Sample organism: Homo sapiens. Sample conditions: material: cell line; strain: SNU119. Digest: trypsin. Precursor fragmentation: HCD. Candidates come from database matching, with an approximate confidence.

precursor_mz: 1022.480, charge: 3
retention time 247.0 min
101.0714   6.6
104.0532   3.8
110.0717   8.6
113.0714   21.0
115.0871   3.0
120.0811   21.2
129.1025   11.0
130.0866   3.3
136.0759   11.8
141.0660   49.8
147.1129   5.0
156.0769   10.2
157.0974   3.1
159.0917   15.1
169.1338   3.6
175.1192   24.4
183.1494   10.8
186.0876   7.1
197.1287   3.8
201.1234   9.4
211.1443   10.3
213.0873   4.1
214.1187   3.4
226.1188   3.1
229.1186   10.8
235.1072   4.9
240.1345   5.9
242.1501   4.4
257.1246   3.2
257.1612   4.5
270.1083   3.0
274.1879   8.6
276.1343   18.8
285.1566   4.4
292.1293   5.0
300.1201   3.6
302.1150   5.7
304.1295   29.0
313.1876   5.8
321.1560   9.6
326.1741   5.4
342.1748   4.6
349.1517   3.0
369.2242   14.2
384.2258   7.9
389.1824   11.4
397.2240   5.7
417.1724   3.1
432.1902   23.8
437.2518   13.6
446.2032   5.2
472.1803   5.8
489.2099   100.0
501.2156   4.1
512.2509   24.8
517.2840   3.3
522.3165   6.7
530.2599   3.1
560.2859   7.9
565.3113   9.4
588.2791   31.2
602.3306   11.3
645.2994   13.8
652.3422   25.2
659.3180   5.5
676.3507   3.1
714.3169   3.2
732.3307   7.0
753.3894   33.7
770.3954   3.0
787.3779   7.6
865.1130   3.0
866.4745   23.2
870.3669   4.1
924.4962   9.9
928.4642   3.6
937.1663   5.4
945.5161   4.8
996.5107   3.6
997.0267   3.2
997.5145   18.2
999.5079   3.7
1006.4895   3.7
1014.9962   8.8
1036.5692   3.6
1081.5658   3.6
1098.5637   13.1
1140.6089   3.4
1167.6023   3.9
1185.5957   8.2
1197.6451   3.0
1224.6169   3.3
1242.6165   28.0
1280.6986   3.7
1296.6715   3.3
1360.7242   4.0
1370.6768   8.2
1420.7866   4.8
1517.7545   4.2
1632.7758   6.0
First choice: [Carbamyl]-PYQGVGSSSMPLWDFQGSTMLTSQYVR
Confidence: 99%
Modifications: carbamylation on the N-terminus
Formula: C135H201N35O43S2
Monoisotopic mass: 3064.4059 Da
Intensity explained: 74%
Source protein: Vesicular integral-membrane protein VIP36 (LMAN2, Q12907)
Species: Homo sapiens
Marked peaks: [(101.0714, "immonium Q"), (104.0532, "immonium M"), (113.0714, "a1"), (120.0811, "immonium F"), (129.1025, "internal GV-CO"), (136.0759, "immonium Y"), (141.0660, "b1"), (157.0974, "internal GV"), (159.0917, "immonium W"), (175.1192, "y1"), (183.1494, "internal PL-CO"), (186.0876, "internal QG"), (211.1443, "internal PL"), (214.1187, "internal GVG"), (257.1612, "y2-NH3"), (274.1879, "y2"), (276.1343, "a2"), (285.1566, "internal QGV"), (292.1293, "internal YQ"), (302.1150, "internal WD"), (304.1295, "b2"), (342.1748, "internal QGVG"), (349.1517, "internal YQG"), (397.2240, "internal PLW"), (432.1902, "b3"), (437.2518, "y3"), (472.1803, "b4-NH3"), (489.2099, "b4"), (512.2509, "internal PLWD"), (560.2859, "a5"), (565.3113, "y4"), (588.2791, "b5"), (645.2994, "b6"), (652.3422, "y5"), (659.3180, "internal PLWDF"), (714.3169, "b7-H2O"), (732.3307, "b7"), (753.3894, "y6"), (787.3779, "internal PLWDFQ"), (866.4745, "y7"), (997.5145, "y8"), (1006.4895, "y17-NH3++"), (1014.9962, "y17++"), (1098.5637, "y9"), (1185.5957, "y10"), (1224.6169, "y11-H2O"), (1242.6165, "y11"), (1370.6768, "y12"), (1517.7545, "y13"), (1632.7758, "y14")]